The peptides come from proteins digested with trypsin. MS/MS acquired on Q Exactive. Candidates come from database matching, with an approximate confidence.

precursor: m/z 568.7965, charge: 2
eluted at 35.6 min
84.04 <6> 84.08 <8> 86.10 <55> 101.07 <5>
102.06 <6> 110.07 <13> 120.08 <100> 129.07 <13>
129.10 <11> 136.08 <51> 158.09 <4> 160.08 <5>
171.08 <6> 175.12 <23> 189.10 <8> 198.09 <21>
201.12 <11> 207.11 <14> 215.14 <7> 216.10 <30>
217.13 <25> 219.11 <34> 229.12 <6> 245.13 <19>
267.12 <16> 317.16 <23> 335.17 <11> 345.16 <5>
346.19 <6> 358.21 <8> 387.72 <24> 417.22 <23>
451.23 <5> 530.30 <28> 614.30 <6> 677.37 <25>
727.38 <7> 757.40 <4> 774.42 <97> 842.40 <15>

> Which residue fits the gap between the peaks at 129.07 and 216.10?
The two peaks differ by 87.03; this matches serine (S), residue mass 87.03.

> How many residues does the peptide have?
Residues: 11.

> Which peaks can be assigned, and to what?
| m/z | ion |
|---|---|
| 175.12 | y1 +R |
| 346.19 | y3 +NG |
| 417.22 | y4 +A |
| 530.30 | y5 +L |
| 677.37 | y6 +F |
| 774.42 | y7 +P |
| 387.72 | y7 2+ |
| 129.07 | b2 +AG |
| 216.10 | b3 +S |
| 158.09 | y1-NH3 |
| 757.40 | y7-NH3 |
| 198.09 | b3-H2O |
| 345.16 | b4-H2O |
| 101.07 | a2 |
| 217.13 | int FP-CO |
| 245.13 | int FP |
| 358.21 | int PFL |
| 86.10 | immonium L/I |
| 120.08 | immonium F |

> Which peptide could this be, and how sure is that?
{"AGSFPFLANGR": "99%"}
Further peaks fit a co-eluting peptide: YMDLYFER, 2+, precursor 568.76. Ions: y3 451.23, y4 614.30, y5 727.38, y6 842.40